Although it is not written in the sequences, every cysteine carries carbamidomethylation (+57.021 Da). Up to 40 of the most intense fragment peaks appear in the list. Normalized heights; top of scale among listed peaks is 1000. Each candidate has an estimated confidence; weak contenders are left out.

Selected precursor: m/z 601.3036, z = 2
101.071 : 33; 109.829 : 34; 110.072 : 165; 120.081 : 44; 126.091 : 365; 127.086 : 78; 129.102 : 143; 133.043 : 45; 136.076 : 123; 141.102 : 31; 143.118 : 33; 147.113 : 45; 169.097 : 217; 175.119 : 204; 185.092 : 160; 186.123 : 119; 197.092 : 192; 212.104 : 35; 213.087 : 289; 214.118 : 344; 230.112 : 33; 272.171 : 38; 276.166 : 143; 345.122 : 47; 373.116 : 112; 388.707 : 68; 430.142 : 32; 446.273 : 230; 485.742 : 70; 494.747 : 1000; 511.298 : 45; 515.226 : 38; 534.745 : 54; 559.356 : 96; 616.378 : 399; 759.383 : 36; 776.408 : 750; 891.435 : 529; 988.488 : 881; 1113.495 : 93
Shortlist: {"VNPDCGLK[+42.0106]TR": "99%"}
PTMs: acetylation on K8; Intensity explained: 83%; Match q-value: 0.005; Protein match: 5-methyltetrahydropteroyltriglutamate--homocysteine methyltransferase (metE, Q93J59); Organism: Streptomyces coelicolor; Termini: one end was not made by the enzyme
Explained peaks:
| m/z | ion |
|---|---|
| 494.747 | y8(2+) |
| 988.488 | y8 |
| 776.408 | y6 |
| 891.435 | y7 |
| 616.378 | y5 |
| 126.091 | Imm-K(ac)-NH3 |
| 214.118 | b2 |
| 213.087 | internal-PD |
| 446.273 | y3 |
| 175.119 | y1 |
| 197.092 | b2-NH3 |
| 185.092 | internal-PD-CO |
| 276.166 | y2 |
| 186.123 | a2 |
| 373.116 | internal-PDC |
| 559.356 | y4 |
| 485.742 | y8-H2O(2+) |
| 388.707 | y6(2+) |
| 133.043 | Imm-C(cam) |
| 759.383 | y6-NH3 |
| 212.104 | internal-NP |
| 143.118 | Imm-K(ac) |
| 430.142 | internal-PDCG |

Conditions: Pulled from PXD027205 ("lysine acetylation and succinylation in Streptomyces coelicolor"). This one is from Streptomyces coelicolor. Protease for the digest: trypsin. The spectra come from Q Exactive HF-X, and fragmentation was by HCD.